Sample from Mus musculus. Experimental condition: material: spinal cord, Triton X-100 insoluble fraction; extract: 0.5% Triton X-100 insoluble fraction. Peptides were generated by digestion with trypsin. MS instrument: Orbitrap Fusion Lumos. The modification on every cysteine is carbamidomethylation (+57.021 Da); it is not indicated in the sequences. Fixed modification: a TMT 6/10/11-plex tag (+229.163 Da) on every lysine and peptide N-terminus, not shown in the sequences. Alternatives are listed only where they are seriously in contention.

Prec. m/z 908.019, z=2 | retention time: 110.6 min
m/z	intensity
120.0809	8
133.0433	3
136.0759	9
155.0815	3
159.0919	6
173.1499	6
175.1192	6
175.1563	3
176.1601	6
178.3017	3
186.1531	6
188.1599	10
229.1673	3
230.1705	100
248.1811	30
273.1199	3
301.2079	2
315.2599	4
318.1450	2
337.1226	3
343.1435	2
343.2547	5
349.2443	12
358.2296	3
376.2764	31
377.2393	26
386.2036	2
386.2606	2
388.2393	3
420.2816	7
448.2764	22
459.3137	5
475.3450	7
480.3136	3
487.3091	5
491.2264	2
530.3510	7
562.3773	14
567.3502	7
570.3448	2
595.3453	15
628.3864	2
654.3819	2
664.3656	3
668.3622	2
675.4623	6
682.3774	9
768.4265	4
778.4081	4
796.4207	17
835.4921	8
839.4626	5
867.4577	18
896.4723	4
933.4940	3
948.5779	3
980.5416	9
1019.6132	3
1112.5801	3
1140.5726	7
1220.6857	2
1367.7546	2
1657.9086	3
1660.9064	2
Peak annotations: y1 376.2764; y2 475.3450; y3 562.3773; y4 675.4623; y5 835.4921; y6 948.5779; y7 1019.6132; y9 1220.6857; y10 1367.7546; b1 377.2393; b2 448.2764; b3 595.3453; b4 682.3774; b5 796.4207; b6 867.4577; b7 980.5416; b8 1140.5726; b4-H2O 664.3656; b5-H2O 778.4081; a1 349.2443; a2 420.2816; a3 567.3502; a4 654.3819; a5 768.4265; a6 839.4626; a8 1112.5801; int SNA 273.1199; int SNAL 386.2036; immonium F 120.0809; immonium C(cam) 133.0433; tag ion 230.1705
Assignment: FAFSNALCLSVK
Confidence: very strong
Not ruled out: none in contention
Mods: only the fixed ones
Monoisotopic mass: 1814.0166 Da
Intensity explained: 70%
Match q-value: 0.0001
Protein match: Required for meiotic nuclear division protein 1 homolog (Rmnd1, Q8CI78)
Precursor neutral mass: 1814.023 Da